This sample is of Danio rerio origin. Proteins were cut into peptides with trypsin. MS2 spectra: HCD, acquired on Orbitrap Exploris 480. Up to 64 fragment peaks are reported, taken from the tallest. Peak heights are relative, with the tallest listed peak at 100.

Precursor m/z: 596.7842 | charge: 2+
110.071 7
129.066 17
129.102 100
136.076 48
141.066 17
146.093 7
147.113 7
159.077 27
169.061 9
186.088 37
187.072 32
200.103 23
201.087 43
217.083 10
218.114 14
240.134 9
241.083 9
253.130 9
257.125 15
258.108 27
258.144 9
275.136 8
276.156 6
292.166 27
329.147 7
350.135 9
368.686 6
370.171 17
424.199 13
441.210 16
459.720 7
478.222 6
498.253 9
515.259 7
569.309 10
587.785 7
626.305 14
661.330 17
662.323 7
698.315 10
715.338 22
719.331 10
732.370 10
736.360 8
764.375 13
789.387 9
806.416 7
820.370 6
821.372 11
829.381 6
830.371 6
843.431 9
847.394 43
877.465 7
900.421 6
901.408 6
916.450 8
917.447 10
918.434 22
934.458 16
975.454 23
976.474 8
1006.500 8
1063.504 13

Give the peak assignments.
218.11	y2
275.14	y3
715.34	y8
843.43	y9
1006.50	y10
187.07	b2
350.14	b3
719.33	b7
847.39	b8
424.20	b8²⁺
918.43	b9
459.72	b9²⁺
975.45	b10
200.10	y2-H2O
201.09	y2-NH3
257.13	y3-H2O
258.11	y3-NH3
329.15	y4-NH3
698.32	y8-NH3
169.06	b2-H2O
829.38	b8-H2O
830.37	b8-NH3
900.42	b9-H2O
901.41	b9-NH3
159.08	a2
129.07	int AG
186.09	int GQ
292.17	int YK
370.17	int PSGQ
441.21	int PSGQA
136.08	imm. Y

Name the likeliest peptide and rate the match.
GEYKPSGQAGQA [99%]

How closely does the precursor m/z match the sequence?
We calculate m/z 596.7833, so the error is +1.5 ppm.